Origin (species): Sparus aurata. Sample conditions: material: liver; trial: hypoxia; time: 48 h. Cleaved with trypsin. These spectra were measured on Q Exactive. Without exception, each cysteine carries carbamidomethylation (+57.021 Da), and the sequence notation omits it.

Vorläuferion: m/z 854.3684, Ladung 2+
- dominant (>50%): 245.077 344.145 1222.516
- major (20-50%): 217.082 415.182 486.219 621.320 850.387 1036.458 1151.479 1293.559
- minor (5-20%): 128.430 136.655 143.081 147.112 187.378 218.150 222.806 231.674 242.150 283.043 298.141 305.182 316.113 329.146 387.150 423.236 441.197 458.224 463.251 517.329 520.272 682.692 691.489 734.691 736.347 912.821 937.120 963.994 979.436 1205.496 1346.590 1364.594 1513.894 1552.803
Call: DEVAAADGENDTGSASAK [almost certain]
Monoisotopic mass: 1706.7231 Da
Precursor mass error: -0.5 ppm
Matched intensity: 81%
Bond coverage: 15 of 17
Measured neutral mass: 1706.722 Da
Identified fragments: 147.112 is y1 | 218.150 is y2 | 305.182 is y3 | 463.251 is y5 | 520.272 is y6 | 621.320 is y7 | 736.347 is y8 | 850.387 is y9 | 979.436 is y10 | 1036.458 is y11 | 1151.479 is y12 | 1222.516 is y13 | 1293.559 is y14 | 1364.594 is y15 | 245.077 is b2 | 344.145 is b3 | 415.182 is b4 | 486.219 is b5 | 1205.496 is y13-NH3 | 1346.590 is y15-H2O | 217.082 is a2 | 458.224 is a5 | 143.081 is int(AA) | 242.150 is int(VAA) | 329.146 is int(AAAD)